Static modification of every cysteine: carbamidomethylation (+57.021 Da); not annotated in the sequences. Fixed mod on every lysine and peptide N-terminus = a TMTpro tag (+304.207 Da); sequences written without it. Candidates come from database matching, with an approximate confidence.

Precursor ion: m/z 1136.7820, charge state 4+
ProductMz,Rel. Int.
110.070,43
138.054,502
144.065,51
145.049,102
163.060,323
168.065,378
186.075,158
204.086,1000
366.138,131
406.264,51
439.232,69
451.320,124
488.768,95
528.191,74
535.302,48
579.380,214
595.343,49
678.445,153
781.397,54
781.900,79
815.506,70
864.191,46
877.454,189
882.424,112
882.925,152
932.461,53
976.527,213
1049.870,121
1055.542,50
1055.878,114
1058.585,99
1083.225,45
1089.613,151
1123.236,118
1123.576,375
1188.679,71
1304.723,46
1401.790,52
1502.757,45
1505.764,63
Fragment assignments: immonium H at 110.07; ox HexNAc fragment at 138.05; ox HexNAc fragment at 144.07; ox HexNAc-2H2O at 168.07; ox HexNAc-H2O at 186.08; ox HexNAc at 204.09; ox HexHexNAc at 366.14; b1 at 406.26; y1 at 451.32; ox Hex2HexNAc at 528.19; b2 at 535.30; y2 at 579.38; y3 at 678.45; y10^2 at 781.40; y10^2 M+1 at 781.90; y4 at 815.51; b5 at 877.45; y12^2 at 882.42; y12^2 M+1 at 882.93; b6 at 976.53; Y0^3 at 1055.54; Y0^3 M+1 at 1055.88; y6 at 1058.59; b7 at 1089.61; Y1^3 at 1123.24; Y1^3 M+1 at 1123.58; b8 at 1188.68; b10 at 1401.79
Suggested sequence: TENLDVIVN[Glycan:HexNAc2Hex6]VSDTESWDQHVQK as its M+1 isotope [90%]
Modifications: an N-glycan of composition HexNAc2Hex6 on N9 | Elemental formula: C177[13C]14H306N34[15N]4O87 | Matched intensity: 82% | Organism: Homo sapiens | Precursor neutral mass: 4543.099 Da (M+1 peak) | Order not fixed by the main ion series: N3-D5, N9-V10, S11-D12, T13-W16, D17-Q18

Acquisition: The analysed material came from Homo sapiens. Experimental condition: run type: fraction series; material: spinal cord tissue; extract: high-pH reversed-phase peptide fraction; fraction: 60. The digest was prepared with trypsin. Instrument: Orbitrap Astral, HCD.